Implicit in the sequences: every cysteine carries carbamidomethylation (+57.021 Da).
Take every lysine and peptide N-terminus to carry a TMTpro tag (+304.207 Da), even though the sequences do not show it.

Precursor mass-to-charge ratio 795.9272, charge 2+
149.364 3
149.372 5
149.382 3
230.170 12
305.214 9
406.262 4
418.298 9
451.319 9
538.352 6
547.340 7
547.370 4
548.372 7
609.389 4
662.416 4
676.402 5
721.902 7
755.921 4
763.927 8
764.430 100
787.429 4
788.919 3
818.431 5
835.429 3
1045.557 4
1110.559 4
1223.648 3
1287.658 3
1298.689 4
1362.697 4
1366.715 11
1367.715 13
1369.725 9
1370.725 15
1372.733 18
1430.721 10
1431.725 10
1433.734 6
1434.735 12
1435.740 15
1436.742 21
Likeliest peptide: LEQCM(+15.99)ASK [probable, 90%]
Modifications: oxidation on M5
Formula: C54[13C]14H117N13[15N]4O21S2
Calculated mass: 1589.8402 Da
Precursor mass error: -0.3 ppm
Share of listed intensity explained: 14%
Protein: Exocyst complex component 4 (EXOC4, Q96A65)
Taxon: Homo sapiens
Order not shown by the fragments: Q3-C4
Fragment ions: y1 +K = 451.319 | y2 +S = 538.352 | y3 +A = 609.389 | b1 +L = 418.298 | b2 +E = 547.340 | b4 +QC = 835.429 | prec-CH4SO(2+) = 763.927 | whole tag = 305.214

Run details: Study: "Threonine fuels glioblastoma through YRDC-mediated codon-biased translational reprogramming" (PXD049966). Species of origin: Homo sapiens. The sample: strain: GSC456; material: glioblastoma stem cells; health: glioblastoma; fraction: 04. The digesting enzyme was trypsin. How were the spectra acquired? On Orbitrap Fusion Lumos, using HCD.